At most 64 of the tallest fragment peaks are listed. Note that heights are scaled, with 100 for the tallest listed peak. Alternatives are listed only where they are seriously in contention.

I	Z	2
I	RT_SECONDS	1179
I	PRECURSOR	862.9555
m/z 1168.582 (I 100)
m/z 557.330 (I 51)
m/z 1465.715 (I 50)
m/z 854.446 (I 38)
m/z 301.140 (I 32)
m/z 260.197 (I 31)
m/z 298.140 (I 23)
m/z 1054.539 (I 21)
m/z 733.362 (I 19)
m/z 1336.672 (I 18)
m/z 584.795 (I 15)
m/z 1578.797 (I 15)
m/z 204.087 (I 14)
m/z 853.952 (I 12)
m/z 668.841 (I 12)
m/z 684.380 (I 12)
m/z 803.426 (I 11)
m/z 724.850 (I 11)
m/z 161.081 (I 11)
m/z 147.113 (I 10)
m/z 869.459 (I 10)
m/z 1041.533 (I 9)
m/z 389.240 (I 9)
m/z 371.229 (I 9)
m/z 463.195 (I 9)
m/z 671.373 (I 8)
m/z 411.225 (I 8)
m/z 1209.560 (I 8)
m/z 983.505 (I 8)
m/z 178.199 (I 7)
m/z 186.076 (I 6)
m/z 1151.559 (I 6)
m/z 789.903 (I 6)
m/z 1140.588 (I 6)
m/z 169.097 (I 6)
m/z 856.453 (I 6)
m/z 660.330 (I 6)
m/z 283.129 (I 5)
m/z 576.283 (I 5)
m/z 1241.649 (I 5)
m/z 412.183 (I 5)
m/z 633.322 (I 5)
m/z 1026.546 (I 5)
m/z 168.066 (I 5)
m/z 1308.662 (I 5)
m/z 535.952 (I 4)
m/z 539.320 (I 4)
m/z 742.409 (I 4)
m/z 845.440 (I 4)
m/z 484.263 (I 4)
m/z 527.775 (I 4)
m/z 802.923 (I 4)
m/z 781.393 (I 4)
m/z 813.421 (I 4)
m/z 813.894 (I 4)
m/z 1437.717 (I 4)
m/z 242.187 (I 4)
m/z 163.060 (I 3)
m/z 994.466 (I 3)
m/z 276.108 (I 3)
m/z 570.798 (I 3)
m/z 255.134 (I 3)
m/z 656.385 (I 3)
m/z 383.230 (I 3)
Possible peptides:
- VNNRSIGQNANPAELK (0.99)
PTMs: none; Formula: C71H121N25O25; Calculated mass: 1723.8965 Da; Matched intensity: 80%; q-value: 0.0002; Protein match: Photosystem I reaction center subunit II, chloroplastic (LOC112293225, A9REG3); Position in protein: 186-201; Organism: Physcomitrium patens; Observed mass: 1723.896 Da; Stretches of unproven order: N2-R4, S5-I6, G7-Q8
Assignments:
m/z 147.113: y1+ +K
m/z 260.197: y2+ +L
m/z 389.240: y3+ +E
m/z 557.330: y5+ +PA
m/z 671.373: y6+ +N
m/z 742.409: y7+ +A
m/z 856.453: y8+ +N
m/z 1041.533: y10+ +GQ
m/z 1241.649: y12+ +SI
m/z 813.421: y15++ +NNR
m/z 484.263: b4+
m/z 684.380: b6+ +SI
m/z 869.459: b8+ +GQ
m/z 983.505: b9+ +N
m/z 1054.539: b10+ +A
m/z 527.775: b10++
m/z 1168.582: b11+ +N
m/z 584.795: b11++
m/z 633.322: b12++ +P
m/z 1336.672: b13+ +A
m/z 668.841: b13++
m/z 1465.715: b14+ +E
m/z 733.362: b14++
m/z 1578.797: b15+ +L
m/z 789.903: b15++
m/z 242.187: y2-H2O+
m/z 371.229: y3-H2O+
m/z 539.320: y5-H2O+
m/z 1151.559: b11-NH3+
m/z 576.283: b11-NH3++
m/z 660.330: b13-NH3++
m/z 724.850: b14-NH3++
m/z 781.393: b15-NH3++
m/z 656.385: a6+
m/z 1026.546: a10+
m/z 1140.588: a11+
m/z 1437.717: a14+
m/z 853.952: parent-H2O++
m/z 854.446: parent-NH3++
m/z 169.097: int. PA
m/z 298.140: int. PAE
m/z 411.225: int. PAEL
m/z 412.183: int. NPAE

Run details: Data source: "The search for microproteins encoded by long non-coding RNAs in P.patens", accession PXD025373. Taxonomy: Physcomitrium patens. Endogenous peptide extraction as described previously; LC-MS/MS on a Q Exactive HF. Sample details: material: gametophore; extract: endogenous peptides. No digest: the peptides were measured without adding a protease. Measured on Q Exactive HF (HCD).